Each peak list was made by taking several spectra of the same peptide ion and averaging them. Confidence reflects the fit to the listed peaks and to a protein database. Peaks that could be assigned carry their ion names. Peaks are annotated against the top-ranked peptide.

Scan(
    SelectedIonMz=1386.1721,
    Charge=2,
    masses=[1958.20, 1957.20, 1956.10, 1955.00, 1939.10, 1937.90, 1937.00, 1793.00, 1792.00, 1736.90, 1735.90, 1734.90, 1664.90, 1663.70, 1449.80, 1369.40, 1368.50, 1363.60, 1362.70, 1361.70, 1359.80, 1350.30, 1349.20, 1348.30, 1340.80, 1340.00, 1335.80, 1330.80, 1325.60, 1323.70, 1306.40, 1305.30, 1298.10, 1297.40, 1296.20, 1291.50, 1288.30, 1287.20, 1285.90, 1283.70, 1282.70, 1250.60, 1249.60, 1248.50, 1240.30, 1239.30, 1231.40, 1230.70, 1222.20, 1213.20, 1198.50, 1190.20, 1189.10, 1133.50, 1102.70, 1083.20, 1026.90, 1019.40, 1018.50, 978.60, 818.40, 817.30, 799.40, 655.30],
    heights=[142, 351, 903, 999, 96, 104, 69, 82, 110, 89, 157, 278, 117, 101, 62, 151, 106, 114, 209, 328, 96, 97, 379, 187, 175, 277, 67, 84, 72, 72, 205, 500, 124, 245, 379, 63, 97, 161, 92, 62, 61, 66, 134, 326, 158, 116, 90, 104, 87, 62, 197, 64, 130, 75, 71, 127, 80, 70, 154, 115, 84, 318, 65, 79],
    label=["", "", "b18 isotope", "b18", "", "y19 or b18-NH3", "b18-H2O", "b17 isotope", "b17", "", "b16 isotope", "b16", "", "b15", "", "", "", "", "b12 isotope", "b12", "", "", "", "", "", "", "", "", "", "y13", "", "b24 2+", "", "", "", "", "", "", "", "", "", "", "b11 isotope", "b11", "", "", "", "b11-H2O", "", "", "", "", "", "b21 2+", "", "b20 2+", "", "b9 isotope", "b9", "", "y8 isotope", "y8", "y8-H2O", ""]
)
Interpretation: ISEETHHALTELSTNAGYPITETLSG - 0.99
Modifications: none
Elemental formula: C119H187N31O45
Explained intensity: 50%
Cleavages seen: 11 of 25
Protein: Universal stress protein A (uspA, P0AED0)
Protein positions: 62-87
Order not fixed by the main ion series: I1-L9, T10-E11, T14-N15, P19-I20, E22-L24, S25-G26

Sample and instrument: The sample derives from Escherichia coli. The experiment used CID for fragmentation. Fragment tolerance: 0.5 m/z.